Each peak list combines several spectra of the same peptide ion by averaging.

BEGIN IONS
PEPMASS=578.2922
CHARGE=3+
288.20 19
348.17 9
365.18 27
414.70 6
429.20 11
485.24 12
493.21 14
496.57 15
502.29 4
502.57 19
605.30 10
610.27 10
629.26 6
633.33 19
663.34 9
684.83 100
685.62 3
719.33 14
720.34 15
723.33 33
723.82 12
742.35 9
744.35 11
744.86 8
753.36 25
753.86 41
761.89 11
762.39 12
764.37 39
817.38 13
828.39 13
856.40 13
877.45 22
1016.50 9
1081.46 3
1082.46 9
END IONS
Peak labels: 288.20 y2 +IR; 502.29 y4 +VD; 633.33 y5 +M; 764.37 y6 +M; 877.45 y7 +L; 684.83 y12++; 753.36 y13++ +H; 502.57 y13+++; 817.38 y14++ +Q; 365.18 b3 +VQH; 719.33 b7; 856.40 b8 +H; 485.24 b9++ +L; 723.33 b13++; 744.35 y13-H2O++; 744.86 y13-NH3++; 828.39 a8; 605.30 int PGAEHL; 723.82 b13++ isotope; 753.86 y13++ isotope
Proposed peptide: VQHPGAEHLMMVDIR, very high
Stretches of unproven order: P4-E7, V12-D13, I14-R15

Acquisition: The sample comes from Zea mays. Spectra were acquired by CID fragmentation.